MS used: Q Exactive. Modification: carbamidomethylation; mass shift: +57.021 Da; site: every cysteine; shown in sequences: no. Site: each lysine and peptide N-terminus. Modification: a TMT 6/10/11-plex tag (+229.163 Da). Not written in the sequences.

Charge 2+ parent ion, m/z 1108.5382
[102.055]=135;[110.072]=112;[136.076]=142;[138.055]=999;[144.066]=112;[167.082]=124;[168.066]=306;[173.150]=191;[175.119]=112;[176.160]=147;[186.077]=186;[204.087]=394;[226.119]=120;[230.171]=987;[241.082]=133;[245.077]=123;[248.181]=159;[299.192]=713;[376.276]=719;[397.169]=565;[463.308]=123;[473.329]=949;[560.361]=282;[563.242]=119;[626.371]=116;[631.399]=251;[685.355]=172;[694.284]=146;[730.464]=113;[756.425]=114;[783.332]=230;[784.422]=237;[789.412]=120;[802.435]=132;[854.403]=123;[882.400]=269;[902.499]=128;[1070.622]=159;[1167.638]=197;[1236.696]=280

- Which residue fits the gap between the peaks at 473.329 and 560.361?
  A residue mass of 87.032, that of serine (S), matches the observed gap of 87.032.

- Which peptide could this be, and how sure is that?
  {"S[+79.9663]PSMAVPS[+79.9663]PGWVASPK": 0.99}

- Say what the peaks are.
  376.276 = y1, 473.329 = y2, 560.361 = y3, 631.399 = y4, 730.464 = y5, 1070.622 = y8, 397.169 = b1, 783.332 = b5, 882.400 = b6, 1236.696 = y10-H3PO4, 563.242 = b3-H2O, 694.284 = b4-H2O, 685.355 = b5-H3PO4, 784.422 = b6-H3PO4, 854.403 = a6, 230.171 = intact tag

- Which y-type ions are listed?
  y1, y2, y3, y4, y5 and y8.

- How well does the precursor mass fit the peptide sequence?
  The mass error is +2.8 ppm, as the calculated m/z is 1108.5350.

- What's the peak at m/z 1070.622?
  The ion y8 gives the peak at m/z 1070.622; it corresponds to the last 8 residues (PGWVASPK), charge 1+.

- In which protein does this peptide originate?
  B-cell CLL/lymphoma 9-like protein (BCL9L, Q86UU0), residues 997 to 1012.